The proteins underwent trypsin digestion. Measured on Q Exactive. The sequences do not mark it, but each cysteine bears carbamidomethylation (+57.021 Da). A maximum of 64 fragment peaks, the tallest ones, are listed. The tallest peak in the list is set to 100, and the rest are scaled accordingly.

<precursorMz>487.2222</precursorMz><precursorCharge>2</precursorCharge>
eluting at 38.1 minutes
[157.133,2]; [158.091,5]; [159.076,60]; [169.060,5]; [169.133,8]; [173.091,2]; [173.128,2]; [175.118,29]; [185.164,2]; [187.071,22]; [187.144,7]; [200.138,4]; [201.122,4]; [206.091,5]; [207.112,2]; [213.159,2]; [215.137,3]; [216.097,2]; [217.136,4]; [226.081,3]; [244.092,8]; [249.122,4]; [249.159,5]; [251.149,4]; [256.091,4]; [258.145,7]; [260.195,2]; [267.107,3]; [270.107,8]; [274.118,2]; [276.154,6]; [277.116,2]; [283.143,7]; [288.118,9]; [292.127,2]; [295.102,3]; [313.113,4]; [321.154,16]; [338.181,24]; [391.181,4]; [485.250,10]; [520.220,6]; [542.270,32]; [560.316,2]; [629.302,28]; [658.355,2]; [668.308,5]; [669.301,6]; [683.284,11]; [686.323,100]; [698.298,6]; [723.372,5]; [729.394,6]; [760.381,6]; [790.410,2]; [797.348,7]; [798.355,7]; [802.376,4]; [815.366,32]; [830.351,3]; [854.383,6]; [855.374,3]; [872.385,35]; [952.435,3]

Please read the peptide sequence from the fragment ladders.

The neutral mass is 972.430 Da for the 2+ precursor at m/z 487.2222.

y series, read from the C-terminus, starting from water plus a proton (19.018):
y1 175.118: +156.100 = R
y2 338.181: +163.063 = Y
y3 485.250: +147.069 = F
y4 542.270: +57.020 = G
y5 629.302: +87.032 = S
y6 686.323: +57.021 = G
y7 815.366: +129.043 = E
y8 872.385: +57.019 = G
Remaining mass between the last y ion and MH+: 101.05 = T

b ladder (N-terminus first), start = proton (1.007):
b2 159.076: +158.069 = a gap, perhaps A + S, or G + T
b3 288.118: +129.042 = E

Matched peptide: TGEGSGFYR. Calculated mass: 972.430 Da.

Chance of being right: 99%
Fragment matches:
  175.118 y1
  338.181 y2
  485.250 y3
  542.270 y4
  629.302 y5
  686.323 y6
  815.366 y7
  872.385 y8
  159.076 b2
  288.118 b3
  158.091 y1-NH3
  321.154 y2-NH3
  668.308 y6-H2O
  669.301 y6-NH3
  797.348 y7-H2O
  854.383 y8-H2O
  270.107 b3-H2O
  169.060 internal GE-H2O
  187.071 internal GE
  226.081 internal GEG-H2O
  244.092 internal GEG
  274.118 internal SGF-H2O
  292.127 internal SGF
  798.355 y7-H2O M+1